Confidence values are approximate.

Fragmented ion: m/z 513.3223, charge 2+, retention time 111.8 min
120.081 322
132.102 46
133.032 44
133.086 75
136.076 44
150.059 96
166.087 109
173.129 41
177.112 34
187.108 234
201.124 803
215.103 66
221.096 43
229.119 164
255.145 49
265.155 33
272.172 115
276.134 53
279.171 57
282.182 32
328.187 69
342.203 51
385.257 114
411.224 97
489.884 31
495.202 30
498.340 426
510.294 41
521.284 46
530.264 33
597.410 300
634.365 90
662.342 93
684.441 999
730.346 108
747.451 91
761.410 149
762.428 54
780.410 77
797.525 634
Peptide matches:
* DILSVIIPR (99%)
Formula: C47H84N12O13
Cleavages seen: 6 of 8
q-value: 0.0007
Organism: Homo sapiens
Peak assignments:
y2: 272.17
y3: 385.26
y4: 498.34
y5: 597.41
y6: 684.44
y7: 797.53
b2: 229.12
b3: 342.20
y2-NH3: 255.15
b4-H2O: 411.22
b5-H2O: 510.29
a2: 201.12
internal SV: 187.11

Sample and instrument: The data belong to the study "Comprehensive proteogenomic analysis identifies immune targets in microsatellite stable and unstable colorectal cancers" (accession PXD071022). Sampled organism(s): Homo sapiens. Sample conditions: material: primary tumor tissue (colon); clinical group: colorectal adenocarcinoma; extract: HLA class I peptides (W6/32 immunoprecipitation). Prep note: protease digestion skipped. The instrument in this experiment was Orbitrap Ascend.